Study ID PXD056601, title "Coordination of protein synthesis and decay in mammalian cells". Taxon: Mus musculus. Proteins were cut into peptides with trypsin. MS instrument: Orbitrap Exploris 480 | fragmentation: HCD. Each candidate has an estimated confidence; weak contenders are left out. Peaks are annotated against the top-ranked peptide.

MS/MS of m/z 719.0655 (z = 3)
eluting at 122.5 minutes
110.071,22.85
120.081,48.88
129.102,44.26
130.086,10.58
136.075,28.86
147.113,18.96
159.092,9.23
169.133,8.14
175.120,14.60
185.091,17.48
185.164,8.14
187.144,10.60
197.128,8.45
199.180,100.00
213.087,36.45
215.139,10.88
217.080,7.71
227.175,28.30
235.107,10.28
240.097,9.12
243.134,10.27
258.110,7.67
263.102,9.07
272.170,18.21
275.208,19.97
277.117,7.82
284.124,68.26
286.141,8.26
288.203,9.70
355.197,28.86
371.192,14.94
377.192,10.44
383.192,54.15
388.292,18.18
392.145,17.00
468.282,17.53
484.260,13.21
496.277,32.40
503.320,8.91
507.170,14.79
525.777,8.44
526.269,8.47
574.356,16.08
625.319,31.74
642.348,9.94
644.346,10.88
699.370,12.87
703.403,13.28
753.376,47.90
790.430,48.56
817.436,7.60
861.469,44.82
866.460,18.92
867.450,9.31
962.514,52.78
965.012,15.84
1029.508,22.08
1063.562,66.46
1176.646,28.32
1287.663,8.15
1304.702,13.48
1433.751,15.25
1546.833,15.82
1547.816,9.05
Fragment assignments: 129.102: y(1)-H2O, 130.086: y(1)-NH3, 147.113: y(1), 185.091: int. PD-CO, 187.144: int. LT-CO, 197.128: int. LT-H2O, 199.180: a(2), 213.087: int. PD, 215.139: int. LT, 217.080: int. SE, 227.175: b(2), 240.097: int. EQ-H2O, 243.134: int. LE, 258.110: int. EQ, 275.208: y(2), 284.124: int. PDA, 286.141: int. DAV, 371.192: int. LEQ, 383.192: int. PDAV, 388.292: y(3), 496.277: int. PDAVL, 503.320: y(4), 574.356: y(5), 625.319: int. PDAVLE, 644.346: y(12)-NH3^2+, 703.403: y(6), 790.430: y(7), 861.469: y(8), 962.514: y(9), 965.012: y(18)^2+, 1063.562: y(10), 1176.646: y(11), 1304.702: y(12), 1433.751: y(13), 1546.833: y(14)
Best match: LLPDAVLEQLTTASEADIKK (prob. 0.99)
Modifications: none
Elemental formula: C95H163N23O33
Theoretical neutral mass: 2154.1784 Da
Error: -1.7 ppm
Intensity explained: 67%
From protein: U3 small nucleolar RNA-associated protein NOL7 (Nol7, Q9D7Z3)
Protein's organism: Mus musculus